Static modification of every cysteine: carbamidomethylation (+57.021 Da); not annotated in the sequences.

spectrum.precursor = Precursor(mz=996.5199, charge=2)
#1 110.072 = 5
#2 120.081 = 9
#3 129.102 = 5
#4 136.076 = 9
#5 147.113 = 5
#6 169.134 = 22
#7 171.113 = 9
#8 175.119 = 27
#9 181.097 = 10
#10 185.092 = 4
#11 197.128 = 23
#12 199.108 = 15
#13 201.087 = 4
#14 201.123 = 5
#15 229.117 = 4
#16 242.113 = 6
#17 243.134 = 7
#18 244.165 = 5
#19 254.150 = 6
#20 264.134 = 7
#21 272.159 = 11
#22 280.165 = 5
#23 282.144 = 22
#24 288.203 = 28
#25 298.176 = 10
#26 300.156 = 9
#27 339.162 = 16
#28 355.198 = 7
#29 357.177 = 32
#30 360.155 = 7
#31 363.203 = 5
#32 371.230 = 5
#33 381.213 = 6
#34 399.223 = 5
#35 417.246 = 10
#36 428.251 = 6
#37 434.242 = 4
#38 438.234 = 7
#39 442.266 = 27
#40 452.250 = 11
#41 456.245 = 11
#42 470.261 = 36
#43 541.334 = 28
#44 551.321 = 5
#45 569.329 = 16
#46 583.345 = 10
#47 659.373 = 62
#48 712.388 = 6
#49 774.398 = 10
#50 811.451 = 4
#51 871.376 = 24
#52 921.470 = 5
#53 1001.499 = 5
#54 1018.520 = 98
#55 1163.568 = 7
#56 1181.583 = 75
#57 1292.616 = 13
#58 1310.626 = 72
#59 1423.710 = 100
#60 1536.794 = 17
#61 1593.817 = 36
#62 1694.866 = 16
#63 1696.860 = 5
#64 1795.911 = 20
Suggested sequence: VPTTGIIEYPFDLEEIR
Conf.: high
Elemental formula: C92H142N20O29 | Theoretical neutral mass: 1991.0252 Da | Explained intensity: 87% | Order taken from the database: V1-P2, L13-E14
What each peak is:
mz,ion
1423.710,y11
1018.520,y8
1181.583,y9
1310.626,y10
659.373,y5
470.261,internal PTTGI
1593.817,y13
357.177,internal PTTG
288.203,y2
541.334,a6
175.119,y1
197.128,b2
282.144,internal PTT-H2O
169.134,a2
1795.911,y15
1536.794,y12
1694.866,y14
569.329,b6
199.108,internal PT
1292.616,y10-H2O
272.159,internal TGI
456.245,b5
583.345,internal PTTGII
298.176,b3
417.246,y3
181.097,internal PT-H2O
774.398,y6
171.113,internal GI
300.156,internal PTT
136.076,imm(Y)
120.081,imm(F)
243.134,internal IE
1163.568,y9-H2O
360.155,internal PFD
438.234,b5-H2O
428.251,a5
381.213,b4-H2O
254.150,internal TGI-H2O
921.470,y7
1001.499,y8-NH3
399.223,b4
280.165,b3-H2O
201.123,internal DL-CO
371.230,a4
551.321,b6-H2O
229.117,internal DL
811.451,b8

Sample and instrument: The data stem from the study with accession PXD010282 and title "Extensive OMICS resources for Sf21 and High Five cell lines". The study's record names Spodoptera frugiperda and Trichoplusia ni. Digestion: trypsin. Processing: isotope clusters collapsed and converted to charge 1; other peaks left as measured.